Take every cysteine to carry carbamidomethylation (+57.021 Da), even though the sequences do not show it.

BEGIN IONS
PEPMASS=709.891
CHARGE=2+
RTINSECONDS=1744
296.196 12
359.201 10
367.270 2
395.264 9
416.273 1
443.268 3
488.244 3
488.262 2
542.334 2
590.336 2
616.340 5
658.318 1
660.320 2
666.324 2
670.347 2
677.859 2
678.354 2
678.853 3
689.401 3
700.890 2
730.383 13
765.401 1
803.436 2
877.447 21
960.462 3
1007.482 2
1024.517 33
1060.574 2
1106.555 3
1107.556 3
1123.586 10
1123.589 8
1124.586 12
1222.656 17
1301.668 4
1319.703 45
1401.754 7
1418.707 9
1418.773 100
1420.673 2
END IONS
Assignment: VPVVFFNKEPSR
Certainty: 99%
Calculated mass: 1417.7718 Da; Matched intensity: 82%; Backbone bonds with an ion: 9 of 11; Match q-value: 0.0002; Neutral mass: 1417.767 Da; Termini: one end was not made by the enzyme; Residues whose order the peaks leave open: P10-R12
Assigned peaks: 296.196 is b3 | 359.201 is y3 | 367.270 is a4 | 395.264 is b4 | 488.244 is y4 | 542.334 is b5 | 590.336 is int(PVVFF) | 616.340 is y5 | 689.401 is b6 | 700.890 is prec-H2O 2+ | 730.383 is y6 | 803.436 is b7 | 877.447 is y7 | 1007.482 is y8-NH3 | 1024.517 is y8 | 1060.574 is b9 | 1106.555 is y9-NH3 | 1107.556 is y9-NH3 isotope | 1123.589 is y9 | 1222.656 is y10 | 1319.703 is y11 | 1418.773 is prec

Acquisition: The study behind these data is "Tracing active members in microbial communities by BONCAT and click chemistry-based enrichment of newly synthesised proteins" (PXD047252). Species in the dataset: Saccharomyces cerevisiae and Escherichia coli str. K-12 substr. W3110. Sample conditions: extract: newly synthesised protein eluate (amino acid-blocked streptavidin beads). Protease used: trypsin. For these measurements the instrument was Bruker Daltonics timsTOF series.